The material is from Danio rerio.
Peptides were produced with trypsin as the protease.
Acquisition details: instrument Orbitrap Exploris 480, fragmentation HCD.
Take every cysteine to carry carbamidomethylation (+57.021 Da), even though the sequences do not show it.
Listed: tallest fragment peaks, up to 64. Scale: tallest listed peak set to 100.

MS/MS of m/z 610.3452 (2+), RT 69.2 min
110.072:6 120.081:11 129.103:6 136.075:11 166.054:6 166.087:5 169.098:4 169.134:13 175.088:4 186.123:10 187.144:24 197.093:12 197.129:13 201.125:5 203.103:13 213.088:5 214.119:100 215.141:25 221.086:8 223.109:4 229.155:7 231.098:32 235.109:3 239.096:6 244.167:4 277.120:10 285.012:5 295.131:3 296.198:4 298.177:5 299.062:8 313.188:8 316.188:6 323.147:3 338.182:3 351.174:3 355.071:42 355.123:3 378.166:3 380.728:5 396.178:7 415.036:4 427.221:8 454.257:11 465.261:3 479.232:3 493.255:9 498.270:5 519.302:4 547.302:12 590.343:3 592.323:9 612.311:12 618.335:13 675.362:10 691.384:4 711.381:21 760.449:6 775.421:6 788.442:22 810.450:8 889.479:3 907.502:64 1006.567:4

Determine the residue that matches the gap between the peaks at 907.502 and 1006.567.
Observed 99.065, residue mass 99.068, matched to valine (V).

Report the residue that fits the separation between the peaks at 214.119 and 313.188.
Measured gap 99.069 versus residue mass 99.068: a match to valine (V).

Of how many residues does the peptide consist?
The peptide has 13 residues.

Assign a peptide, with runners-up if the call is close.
{"VNVPVVGGHAGIT": "99%"}

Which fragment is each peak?
| m/z | ion |
|---|---|
| 498.270 | y(5) |
| 612.311 | y(7) |
| 711.381 | y(8) |
| 810.450 | y(9) |
| 907.502 | y(10) |
| 454.257 | y(10)^2 |
| 1006.567 | y(11) |
| 214.119 | b(2) |
| 313.188 | b(3) |
| 215.141 | y(2)-H2O |
| 197.093 | b(2)-NH3 |
| 186.123 | a(2) |
| 169.134 | VP-CO internal |
| 197.129 | VP internal |
| 296.198 | VPV internal |
| 323.147 | GGHA internal |
| 547.302 | PVVGGH internal |
| 110.072 | imm(H) |

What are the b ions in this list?
b2 and b3.

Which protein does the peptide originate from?
Malate dehydrogenase (mdh2, Q7T334), residues 191 to 203.

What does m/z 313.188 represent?
The peak at m/z 313.188 belongs to b(3), i.e. the first 3 residues (VNV), charge 1+.